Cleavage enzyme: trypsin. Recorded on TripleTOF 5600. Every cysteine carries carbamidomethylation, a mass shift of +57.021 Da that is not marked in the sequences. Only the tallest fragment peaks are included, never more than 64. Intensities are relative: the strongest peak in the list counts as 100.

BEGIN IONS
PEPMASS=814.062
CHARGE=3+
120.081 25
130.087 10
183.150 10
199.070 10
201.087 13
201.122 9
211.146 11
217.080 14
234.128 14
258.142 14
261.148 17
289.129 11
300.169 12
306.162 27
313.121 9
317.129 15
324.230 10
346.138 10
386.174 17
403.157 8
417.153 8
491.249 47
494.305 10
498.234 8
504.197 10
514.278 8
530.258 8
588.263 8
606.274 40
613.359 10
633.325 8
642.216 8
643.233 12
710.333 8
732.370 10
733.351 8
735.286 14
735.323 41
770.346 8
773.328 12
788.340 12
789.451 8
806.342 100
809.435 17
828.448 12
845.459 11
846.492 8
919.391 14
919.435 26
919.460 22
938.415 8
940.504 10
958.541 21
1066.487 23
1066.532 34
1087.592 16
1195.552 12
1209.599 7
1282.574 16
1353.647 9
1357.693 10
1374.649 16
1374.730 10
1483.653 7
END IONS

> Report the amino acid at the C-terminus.
K (lysine).

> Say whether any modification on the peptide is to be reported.
No, there is none to report.

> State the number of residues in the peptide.
Residue count: 21.

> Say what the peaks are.
| m/z | ion |
|---|---|
| 491.249 | y4 |
| 606.274 | y5 |
| 735.323 | y6 |
| 806.342 | y7 |
| 919.435 | y8 |
| 1066.487 | y9 |
| 1195.552 | y10 |
| 1282.574 | y11 |
| 732.370 | b6 |
| 845.459 | b7 |
| 958.541 | b8 |
| 1087.592 | b9 |
| 130.087 | y1-NH3 |
| 258.142 | y2-H2O |
| 588.263 | y5-H2O |
| 788.340 | y7-H2O |
| 306.162 | a2 |
| 183.150 | int PL-CO |
| 199.070 | int SE-H2O |
| 201.087 | int EA |
| 211.146 | int PL |
| 217.080 | int SE |
| 324.230 | int PLL |
| 120.081 | imm(F) |

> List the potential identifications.
WFSTPLLLEASEFLAEDSQEK
How sure: almost certain

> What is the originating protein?
UDP-glucose:glycoprotein glucosyltransferase 1 (UGGT1, Q9NYU2), residues 55 to 75.

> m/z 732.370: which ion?
That peak, m/z 732.370, is b6: the first 6 residues (WFSTPL), charge 1+.